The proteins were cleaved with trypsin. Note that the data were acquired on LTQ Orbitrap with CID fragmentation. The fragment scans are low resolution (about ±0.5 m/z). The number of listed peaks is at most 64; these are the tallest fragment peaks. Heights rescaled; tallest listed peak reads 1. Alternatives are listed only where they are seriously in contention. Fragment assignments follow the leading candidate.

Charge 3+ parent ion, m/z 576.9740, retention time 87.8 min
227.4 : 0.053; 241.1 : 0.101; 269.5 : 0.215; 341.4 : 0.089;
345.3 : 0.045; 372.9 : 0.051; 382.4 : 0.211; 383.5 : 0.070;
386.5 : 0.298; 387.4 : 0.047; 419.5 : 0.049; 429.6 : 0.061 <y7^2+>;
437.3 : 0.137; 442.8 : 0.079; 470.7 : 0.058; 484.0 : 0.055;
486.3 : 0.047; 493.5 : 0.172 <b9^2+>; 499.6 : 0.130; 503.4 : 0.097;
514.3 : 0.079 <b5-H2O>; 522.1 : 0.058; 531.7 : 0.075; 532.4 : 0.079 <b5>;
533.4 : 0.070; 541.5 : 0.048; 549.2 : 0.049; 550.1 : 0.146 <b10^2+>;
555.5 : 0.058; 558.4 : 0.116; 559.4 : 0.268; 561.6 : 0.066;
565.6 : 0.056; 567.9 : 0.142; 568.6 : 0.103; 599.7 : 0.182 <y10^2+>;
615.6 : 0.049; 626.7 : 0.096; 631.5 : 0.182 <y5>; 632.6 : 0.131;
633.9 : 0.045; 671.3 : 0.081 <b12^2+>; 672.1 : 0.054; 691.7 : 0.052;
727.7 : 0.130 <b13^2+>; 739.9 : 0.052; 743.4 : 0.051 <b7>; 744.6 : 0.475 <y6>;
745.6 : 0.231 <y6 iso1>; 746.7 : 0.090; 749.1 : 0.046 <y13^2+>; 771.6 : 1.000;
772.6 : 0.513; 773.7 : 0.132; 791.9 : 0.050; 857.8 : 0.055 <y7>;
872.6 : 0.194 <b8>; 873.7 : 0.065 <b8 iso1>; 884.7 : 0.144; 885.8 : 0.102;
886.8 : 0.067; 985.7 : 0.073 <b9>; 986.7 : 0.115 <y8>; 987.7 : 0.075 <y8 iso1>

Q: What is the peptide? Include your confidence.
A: MTADLPNELIELLEK (firm)

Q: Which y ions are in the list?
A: y5, y6, y7, y8, y10 and y13.